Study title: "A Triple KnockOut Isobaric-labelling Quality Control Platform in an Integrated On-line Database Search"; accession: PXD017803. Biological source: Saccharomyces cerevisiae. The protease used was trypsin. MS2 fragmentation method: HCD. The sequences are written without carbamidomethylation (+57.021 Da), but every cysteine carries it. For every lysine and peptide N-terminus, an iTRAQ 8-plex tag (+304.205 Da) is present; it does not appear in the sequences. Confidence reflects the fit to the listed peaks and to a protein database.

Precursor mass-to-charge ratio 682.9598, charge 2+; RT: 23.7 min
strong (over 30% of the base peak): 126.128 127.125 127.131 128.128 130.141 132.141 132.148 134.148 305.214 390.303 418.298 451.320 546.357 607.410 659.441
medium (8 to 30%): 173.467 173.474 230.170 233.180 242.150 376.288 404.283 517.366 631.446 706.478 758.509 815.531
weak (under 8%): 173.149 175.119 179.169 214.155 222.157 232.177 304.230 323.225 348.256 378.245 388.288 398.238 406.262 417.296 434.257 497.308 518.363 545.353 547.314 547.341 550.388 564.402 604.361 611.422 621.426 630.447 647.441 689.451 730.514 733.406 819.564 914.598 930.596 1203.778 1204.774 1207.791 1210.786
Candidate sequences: {"IQLVGVK": 0.99}
Calculated mass: 1363.9012 Da
Precursor error: +2.8 ppm
Protein match: 3-keto-steroid reductase ERG27 (ERG27, Q12452)
Protein positions: 135-141
Measured neutral mass: 1363.905 Da
Fragment assignments: 305.214 tag ion, 390.303 a1, 398.238 int(QLVG), 418.298 b1, 451.320 y1, 518.363 a2, 546.357 b2, 550.388 y2, 607.410 y3, 631.446 a3, 659.441 b3, 689.451 y4-NH3, 706.478 y4, 730.514 a4, 758.509 b4, 815.531 b5, 819.564 y5, 914.598 b6, 930.596 y6-NH3